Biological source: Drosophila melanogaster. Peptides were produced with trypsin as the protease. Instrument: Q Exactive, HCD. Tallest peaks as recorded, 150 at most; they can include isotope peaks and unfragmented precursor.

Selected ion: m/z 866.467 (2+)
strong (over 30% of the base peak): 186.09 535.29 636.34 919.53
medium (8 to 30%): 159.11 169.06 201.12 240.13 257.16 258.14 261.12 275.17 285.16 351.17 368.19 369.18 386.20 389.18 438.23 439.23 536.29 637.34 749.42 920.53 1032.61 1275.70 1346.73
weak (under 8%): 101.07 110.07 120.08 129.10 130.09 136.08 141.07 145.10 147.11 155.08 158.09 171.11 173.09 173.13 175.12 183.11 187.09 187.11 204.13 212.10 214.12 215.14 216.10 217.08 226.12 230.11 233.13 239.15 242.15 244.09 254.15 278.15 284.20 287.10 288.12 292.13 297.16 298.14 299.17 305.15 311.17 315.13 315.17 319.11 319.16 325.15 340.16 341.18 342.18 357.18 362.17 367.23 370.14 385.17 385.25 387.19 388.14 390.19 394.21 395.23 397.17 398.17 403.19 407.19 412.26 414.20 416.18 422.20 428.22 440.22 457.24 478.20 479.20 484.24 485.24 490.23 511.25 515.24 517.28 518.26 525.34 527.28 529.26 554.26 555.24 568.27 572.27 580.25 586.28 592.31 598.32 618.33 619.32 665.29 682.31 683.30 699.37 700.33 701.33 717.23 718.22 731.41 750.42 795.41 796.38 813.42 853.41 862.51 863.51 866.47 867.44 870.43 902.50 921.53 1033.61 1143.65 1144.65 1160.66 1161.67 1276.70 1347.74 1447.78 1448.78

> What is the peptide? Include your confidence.
ANVTADQIGIITPYQK
Match confidence: 0.99
Close rivals: none found

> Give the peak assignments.
101.07 -> immonium Q; 129.10 -> y1-H2O; 130.09 -> y1-NH3; 136.08 -> immonium Y; 145.10 -> internal TA-CO; 147.11 -> y1; 155.08 -> internal TA-H2O; 158.09 -> a2; 169.06 -> b2-NH3; 171.11 -> internal IG; 173.09 -> internal TA; 173.13 -> internal VT-CO; 183.11 -> internal VT-H2O; 186.09 -> b2; 187.09 -> b2 isotope; 201.12 -> internal VT; 214.12 -> internal NV; 215.14 -> internal IT; 216.10 -> internal DQ-CO; 233.13 -> internal PY-CO; 242.15 -> internal QI; 244.09 -> internal DQ; 257.16 -> a3; 258.14 -> y2-NH3; 261.12 -> internal PY; 275.17 -> y2; 284.20 -> internal IGI; 285.16 -> b3; 288.12 -> internal TAD; 292.13 -> internal YQ; 297.16 -> internal NVT-H2O; 299.17 -> internal QIG; 315.13 -> internal ADQ; 315.17 -> internal NVT; 357.18 -> internal DQI; 362.17 -> internal TPY; 368.19 -> b4-H2O; 369.18 -> b4-NH3; 385.25 -> internal GIIT; 386.20 -> b4; 387.19 -> internal VTAD; 389.18 -> internal PYQ; 390.19 -> internal PYQ isotope; 414.20 -> internal DQIG; 416.18 -> internal TADQ; 428.22 -> internal ADQI; 438.23 -> y3; 439.23 -> b5-H2O; 440.22 -> b5-NH3; 457.24 -> b5; 490.23 -> internal TPYQ; 517.28 -> y4-H2O; 518.26 -> y4-NH3; 535.29 -> y4; 536.29 -> y4 isotope; 554.26 -> b6-H2O; 555.24 -> b6-NH3; 572.27 -> b6; 618.33 -> y5-H2O; 636.34 -> y5; 637.34 -> y5 isotope; 682.31 -> b7-H2O; 683.30 -> b7-NH3; 700.33 -> b7; 701.33 -> b7 isotope; 731.41 -> y6-H2O; 749.42 -> y6; 750.42 -> y6 isotope; 796.38 -> b8-NH3; 813.42 -> b8; 853.41 -> b9-NH3; 862.51 -> y7; 863.51 -> y7 isotope; 866.47 -> p++; 870.43 -> b9; 902.50 -> y8-NH3; 919.53 -> y8; 920.53 -> y8 isotope; 921.53 -> y8 2nd isotope; 1032.61 -> y9; 1033.61 -> y9 isotope; 1143.65 -> y10-NH3; 1144.65 -> y10-NH3 isotope; 1160.66 -> y10; 1161.67 -> y10 isotope; 1275.70 -> y11; 1276.70 -> y11 isotope; 1346.73 -> y12; 1347.74 -> y12 isotope; 1447.78 -> y13; 1448.78 -> y13 isotope

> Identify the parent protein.
Probable RNA helicase armi (armi, Q6J5K9), residues 1038 to 1053 (shared; other genes: 1).

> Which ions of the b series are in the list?
b2, b3, b4, b5, b6, b7, b8 and b9.

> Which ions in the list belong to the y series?
y1, y2, y3, y4, y5, y6, y7, y8, y9, y10, y11, y12 and y13.